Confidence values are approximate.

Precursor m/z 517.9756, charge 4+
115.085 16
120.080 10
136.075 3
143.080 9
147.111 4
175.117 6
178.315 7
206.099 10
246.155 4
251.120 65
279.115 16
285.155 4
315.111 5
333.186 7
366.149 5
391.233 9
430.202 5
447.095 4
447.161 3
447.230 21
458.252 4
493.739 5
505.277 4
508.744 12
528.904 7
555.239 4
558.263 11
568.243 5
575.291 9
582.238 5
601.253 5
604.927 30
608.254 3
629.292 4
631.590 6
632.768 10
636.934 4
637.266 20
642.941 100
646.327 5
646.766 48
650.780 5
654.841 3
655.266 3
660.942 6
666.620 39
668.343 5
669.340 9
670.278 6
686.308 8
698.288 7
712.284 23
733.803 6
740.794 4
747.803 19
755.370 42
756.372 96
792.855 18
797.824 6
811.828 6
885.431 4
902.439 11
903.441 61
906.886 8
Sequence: AANC[+125.0477]GGVAVSGLEMAQNSAR plus a calcium ion in place of two protons (+37.947 Da), site not determined
Certainty: 0.90
Neutral mass: 2067.873 Da
Fragment assignments:
115.09: a2
143.08: b2
175.12: y1
246.16: y2
333.19: y3
430.20: y4-NH3
447.23: y4
558.26: y5-NH3
575.29: y5
601.25: y11^2
629.29: y6-NH3
646.33: y6
650.78: y12^2
686.31: y13^2
698.29: b7
792.86: y16^2
906.89: y17^2

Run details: Organisms in this study: Yarrowia lipolytica and Rhodotorula toruloides. Sample conditions: strain: IFO0880; material: cells; method: label-free data-dependent acquisition, Orbitrap Fusion Lumos. The digest was prepared with trypsin. The experiment used HCD for fragmentation.